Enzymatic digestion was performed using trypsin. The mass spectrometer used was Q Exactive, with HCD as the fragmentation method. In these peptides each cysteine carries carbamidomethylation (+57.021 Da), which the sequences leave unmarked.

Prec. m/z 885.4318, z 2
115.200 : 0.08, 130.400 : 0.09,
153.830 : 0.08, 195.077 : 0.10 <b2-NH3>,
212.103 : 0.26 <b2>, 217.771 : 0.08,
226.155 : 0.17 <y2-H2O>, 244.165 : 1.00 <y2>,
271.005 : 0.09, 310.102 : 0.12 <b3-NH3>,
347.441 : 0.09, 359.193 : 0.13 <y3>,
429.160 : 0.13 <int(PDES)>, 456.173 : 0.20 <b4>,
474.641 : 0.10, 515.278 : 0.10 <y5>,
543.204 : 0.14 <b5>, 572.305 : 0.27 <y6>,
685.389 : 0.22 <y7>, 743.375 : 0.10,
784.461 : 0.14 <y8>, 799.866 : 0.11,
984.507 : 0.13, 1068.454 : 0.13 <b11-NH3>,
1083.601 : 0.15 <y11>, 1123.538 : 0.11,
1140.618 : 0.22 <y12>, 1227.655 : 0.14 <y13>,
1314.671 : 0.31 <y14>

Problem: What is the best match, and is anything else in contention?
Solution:
  NPDESSGGELVLGGVDPK	99%

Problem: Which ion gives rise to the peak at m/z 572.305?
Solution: The peak at m/z 572.305 comes from y6, that is, the last 6 residues (GGVDPK), charge 1+.

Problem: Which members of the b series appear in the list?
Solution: b2, b4 and b5.